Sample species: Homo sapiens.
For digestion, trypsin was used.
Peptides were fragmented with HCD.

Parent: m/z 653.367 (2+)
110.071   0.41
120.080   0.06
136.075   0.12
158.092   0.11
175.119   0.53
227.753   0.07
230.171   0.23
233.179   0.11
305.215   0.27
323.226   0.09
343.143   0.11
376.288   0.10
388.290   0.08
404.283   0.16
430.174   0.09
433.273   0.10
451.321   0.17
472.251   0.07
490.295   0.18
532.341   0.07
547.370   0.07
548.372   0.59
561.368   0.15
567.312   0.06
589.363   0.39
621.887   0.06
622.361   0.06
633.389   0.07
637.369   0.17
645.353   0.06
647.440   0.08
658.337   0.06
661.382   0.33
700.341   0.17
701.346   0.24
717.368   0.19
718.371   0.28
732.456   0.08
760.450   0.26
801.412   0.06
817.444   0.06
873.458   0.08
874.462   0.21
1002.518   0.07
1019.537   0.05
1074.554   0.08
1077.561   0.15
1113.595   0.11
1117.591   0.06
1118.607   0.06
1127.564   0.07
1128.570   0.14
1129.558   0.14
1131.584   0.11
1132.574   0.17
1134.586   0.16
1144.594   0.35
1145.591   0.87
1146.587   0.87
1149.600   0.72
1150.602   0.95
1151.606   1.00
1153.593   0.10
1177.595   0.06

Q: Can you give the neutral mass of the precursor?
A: The calculation (m/z − 1.00728) × 2 returns 1304.719 Da.

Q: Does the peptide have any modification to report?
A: The answer is yes: a TMTpro tag on the N-terminus.

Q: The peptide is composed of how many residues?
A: It has 9 residues.

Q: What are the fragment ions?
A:
158.092	y1-NH3
175.119	y1
305.215	cleaved tag
433.273	b1
472.251	y4-NH3
490.295	b2
561.368	a3
589.363	b3
700.341	y6-NH3
717.368	y6
817.444	b5
873.458	y8
1113.595	b8-H2O

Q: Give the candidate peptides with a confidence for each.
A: (+304.21)-QGVPMNSLR
Match confidence: 99%
Alternative assignments: none found

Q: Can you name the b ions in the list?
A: b1, b2, b3 and b5.

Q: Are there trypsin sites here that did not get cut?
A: Zero.

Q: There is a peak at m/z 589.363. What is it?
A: Identity of m/z 589.363: b3 - the first 3 residues (QGV), charge 1+.

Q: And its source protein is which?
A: Small ubiquitin-related modifier 1 (SUMO1, P63165), residues 55 to 63.